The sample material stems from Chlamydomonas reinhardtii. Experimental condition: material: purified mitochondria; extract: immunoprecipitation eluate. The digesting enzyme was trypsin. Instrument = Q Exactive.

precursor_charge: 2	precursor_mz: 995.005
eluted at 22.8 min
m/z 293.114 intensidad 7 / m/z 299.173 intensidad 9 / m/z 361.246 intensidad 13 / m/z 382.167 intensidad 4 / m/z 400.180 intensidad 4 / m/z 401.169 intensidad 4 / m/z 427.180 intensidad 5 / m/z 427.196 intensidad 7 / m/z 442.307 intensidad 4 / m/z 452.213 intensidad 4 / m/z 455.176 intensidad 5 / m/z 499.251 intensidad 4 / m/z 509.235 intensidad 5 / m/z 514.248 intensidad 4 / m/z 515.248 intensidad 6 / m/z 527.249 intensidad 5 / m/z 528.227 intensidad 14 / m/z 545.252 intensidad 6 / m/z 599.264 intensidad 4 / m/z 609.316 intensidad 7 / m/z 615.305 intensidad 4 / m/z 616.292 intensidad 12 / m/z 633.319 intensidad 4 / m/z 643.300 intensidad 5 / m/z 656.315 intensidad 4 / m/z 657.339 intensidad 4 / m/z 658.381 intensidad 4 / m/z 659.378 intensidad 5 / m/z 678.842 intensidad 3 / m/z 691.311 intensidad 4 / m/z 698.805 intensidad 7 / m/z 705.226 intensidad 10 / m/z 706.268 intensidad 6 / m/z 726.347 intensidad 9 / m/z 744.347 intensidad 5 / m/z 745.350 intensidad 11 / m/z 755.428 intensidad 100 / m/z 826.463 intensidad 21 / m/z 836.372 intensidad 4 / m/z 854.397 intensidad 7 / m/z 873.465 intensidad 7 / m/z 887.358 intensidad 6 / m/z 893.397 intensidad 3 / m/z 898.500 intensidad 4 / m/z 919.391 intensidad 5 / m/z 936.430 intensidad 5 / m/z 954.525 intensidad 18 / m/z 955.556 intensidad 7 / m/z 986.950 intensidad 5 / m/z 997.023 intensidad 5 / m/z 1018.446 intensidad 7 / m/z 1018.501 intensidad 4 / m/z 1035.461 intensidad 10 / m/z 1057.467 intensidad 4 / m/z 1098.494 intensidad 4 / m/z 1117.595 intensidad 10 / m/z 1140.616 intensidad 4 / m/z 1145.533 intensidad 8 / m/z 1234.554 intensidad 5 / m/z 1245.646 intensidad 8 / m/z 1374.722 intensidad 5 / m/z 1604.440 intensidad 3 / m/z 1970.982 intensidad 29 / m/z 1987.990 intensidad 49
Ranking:
* QTSEVAQQYGAAPPAETIK [almost certain]
Modified residues: none | Molecular formula: C86H137N23O31 | Theoretical neutral mass: 1987.9851 Da | Backbone bonds with an ion: 9 of 18 | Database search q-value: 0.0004 | Protein's organism: Chlamydomonas reinhardtii | Neutral mass: 1987.995 Da | Residues the ladder does not order: Q1-V5, G10-A11, P14-E16, T17-K19
Peak assignments: 755.428 [y7], 826.463 [y8], 954.525 [y10], 528.227 [b5-17], 361.246 [y3], 616.292 [b6], 1035.461 [b9], 1117.595 [y11], 726.347 [b7-18], 299.173 [int. VAQ], 1145.533 [b11-18], 1245.646 [y12], 1018.446 [b9-17], 854.397 [b8-18], 545.252 [b5], 744.347 [b7], 527.249 [b5-18], 1234.554 [b12], 599.264 [b6-17], 658.381 [y6], 678.842 [y13-17^2]